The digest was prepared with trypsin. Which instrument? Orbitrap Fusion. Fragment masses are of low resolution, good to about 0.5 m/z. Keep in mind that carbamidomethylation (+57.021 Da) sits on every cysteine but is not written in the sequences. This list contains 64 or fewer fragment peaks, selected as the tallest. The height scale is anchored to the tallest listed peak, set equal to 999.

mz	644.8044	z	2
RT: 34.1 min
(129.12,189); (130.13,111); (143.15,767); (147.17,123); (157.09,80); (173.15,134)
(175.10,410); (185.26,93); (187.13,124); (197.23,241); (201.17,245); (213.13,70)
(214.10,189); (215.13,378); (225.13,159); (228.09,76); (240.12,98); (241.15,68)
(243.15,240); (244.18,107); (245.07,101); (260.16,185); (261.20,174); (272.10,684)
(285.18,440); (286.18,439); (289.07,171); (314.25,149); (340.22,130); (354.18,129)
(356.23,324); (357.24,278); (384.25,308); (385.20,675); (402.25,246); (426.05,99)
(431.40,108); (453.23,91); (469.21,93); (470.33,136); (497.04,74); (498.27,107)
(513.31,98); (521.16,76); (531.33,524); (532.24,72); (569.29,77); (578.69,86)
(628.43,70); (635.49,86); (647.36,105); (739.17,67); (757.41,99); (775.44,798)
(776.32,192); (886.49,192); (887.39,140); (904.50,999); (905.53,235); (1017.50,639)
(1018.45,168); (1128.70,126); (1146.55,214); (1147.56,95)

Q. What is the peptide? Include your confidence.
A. AAELEEDELNR
Est. probability: 0.99
Alternatives: -

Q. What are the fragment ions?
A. 175.10 y1, 289.07 y2, 402.25 y3, 531.33 y4, 775.44 y6, 904.50 y7, 1017.50 y8, 1146.55 y9, 143.15 b2, 272.10 b3, 385.20 b4, 157.09 y1-H2O, 384.25 y3-H2O, 513.31 y4-H2O, 628.43 y5-H2O, 532.24 y4 isotope, 776.32 y6 isotope, 905.53 y7 isotope, 1018.45 y8 isotope, 1147.56 y9 isotope